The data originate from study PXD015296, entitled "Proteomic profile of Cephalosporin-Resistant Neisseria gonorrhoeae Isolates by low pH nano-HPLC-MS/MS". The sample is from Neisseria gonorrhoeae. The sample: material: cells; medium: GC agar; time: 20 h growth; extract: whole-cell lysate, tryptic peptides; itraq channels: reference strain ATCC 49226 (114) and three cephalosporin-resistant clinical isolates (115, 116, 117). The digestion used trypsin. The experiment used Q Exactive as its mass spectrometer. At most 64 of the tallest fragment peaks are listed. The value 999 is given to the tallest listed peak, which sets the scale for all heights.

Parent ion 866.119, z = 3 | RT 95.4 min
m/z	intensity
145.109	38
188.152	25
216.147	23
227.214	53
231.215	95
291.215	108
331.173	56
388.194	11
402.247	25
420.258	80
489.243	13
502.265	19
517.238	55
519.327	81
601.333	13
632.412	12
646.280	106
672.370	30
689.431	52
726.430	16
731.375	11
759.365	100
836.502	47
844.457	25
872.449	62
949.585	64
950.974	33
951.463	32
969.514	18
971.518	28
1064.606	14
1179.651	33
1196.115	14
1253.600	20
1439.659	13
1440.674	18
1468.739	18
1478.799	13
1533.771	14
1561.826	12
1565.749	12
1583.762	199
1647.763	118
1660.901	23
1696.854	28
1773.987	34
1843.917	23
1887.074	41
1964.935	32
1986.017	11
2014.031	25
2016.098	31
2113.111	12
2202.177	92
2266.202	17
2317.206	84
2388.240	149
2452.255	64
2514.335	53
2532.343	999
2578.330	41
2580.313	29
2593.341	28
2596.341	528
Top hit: (+144.10)-ADGEELLVM(+15.99)REEDIFGIVEK(+144.10) (prob. 99%)
Mods: an iTRAQ 4-plex tag on the N-terminus, oxidation on M9 and an iTRAQ 4-plex tag on K20
Elemental formula: C108[13C]6H186N26[15N]2O38S
Share of listed intensity explained: 55%
Bond coverage: 17 of 19
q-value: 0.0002
Order taken from the database: R10-E12
Identified fragments:
* 2596.34 = parent
* 1583.76 = b13-64
* 1647.76 = b13
* 291.22 = y1
* 646.28 = b5
* 759.37 = b6
* 2202.18 = y18-64
* 2317.21 = y19-64
* 519.33 = y3
* 420.26 = y2
* 949.59 = y7
* 872.45 = b7
* 331.17 = b2
* 517.24 = b4
* 689.43 = y5
* 836.50 = y6
* 1887.07 = y15-64
* 145.11 = intact tag
* 1773.99 = y14-64
* 1964.94 = b16
* 971.52 = b8
* 1696.85 = b14-64
* 402.25 = y2-18
* 844.46 = a7
* 188.15 = a1
* 2014.03 = b17-64
* 1660.90 = y13-64
* 1843.92 = b15-64
* 216.15 = b1
* 1468.74 = b12-64
* 1064.61 = y8
* 489.24 = a4
* 1478.80 = y11
* 632.41 = y4
* 1561.83 = y12-64
* 388.19 = b3
* 731.38 = a6